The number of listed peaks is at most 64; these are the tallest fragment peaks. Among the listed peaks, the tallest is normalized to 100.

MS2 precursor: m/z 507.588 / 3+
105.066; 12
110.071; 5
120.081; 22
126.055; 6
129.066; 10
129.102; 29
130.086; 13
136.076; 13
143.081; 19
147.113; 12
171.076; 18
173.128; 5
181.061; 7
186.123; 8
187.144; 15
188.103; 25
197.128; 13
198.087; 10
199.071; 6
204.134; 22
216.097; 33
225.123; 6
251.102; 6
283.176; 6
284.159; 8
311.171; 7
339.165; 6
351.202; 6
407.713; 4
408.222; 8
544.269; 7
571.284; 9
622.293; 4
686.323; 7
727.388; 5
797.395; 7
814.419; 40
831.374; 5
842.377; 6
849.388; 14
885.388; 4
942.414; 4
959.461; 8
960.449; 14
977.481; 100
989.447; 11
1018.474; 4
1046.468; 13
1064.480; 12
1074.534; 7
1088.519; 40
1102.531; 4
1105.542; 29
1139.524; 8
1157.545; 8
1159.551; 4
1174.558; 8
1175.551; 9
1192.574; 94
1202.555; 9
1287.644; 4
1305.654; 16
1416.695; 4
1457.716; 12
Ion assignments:
  120.081 imm F
  129.102 y1-18
  130.086 y1-17
  136.076 imm Y
  147.113 y1
  186.123 y2-18
  188.103 a2
  198.087 b2-18
  199.071 b2-17
  204.134 y2
  216.097 b2
  251.102 YS internal
  311.171 b3-18
  351.202 y3
  407.713 y7^2+
  408.222 y4
  544.269 b5
  571.284 y5
  727.388 y6
  797.395 y7-17
  814.419 y7
  960.449 y8-17
  977.481 y8
  1088.519 y9-17
  1105.542 y9
  1174.558 y10-18
  1175.551 y10-17
  1192.574 y10
  1287.644 y11-18
  1305.654 y11
What it could be:
1. NTLSQYSRYGFGK - 99%
PTMs: none
Chemical formula: C68H101N19O21
Share of listed intensity explained: 68%
Backbone bonds with an ion: 11 of 12
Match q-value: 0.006
Source protein: Ameloblastin (AMBN, Q9NP70)
Location: 57-69
Observed mass: 1519.742 Da
Order not shown by the fragments: N1-T2

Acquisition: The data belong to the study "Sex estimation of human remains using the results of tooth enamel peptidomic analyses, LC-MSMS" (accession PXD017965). The biological source of the sample is Homo sapiens. Conditions of this sample: material: tooth enamel (archaeological remains). Was there a digestion step? No, the peptides were measured without protease treatment. Instrument for these spectra: Q Exactive.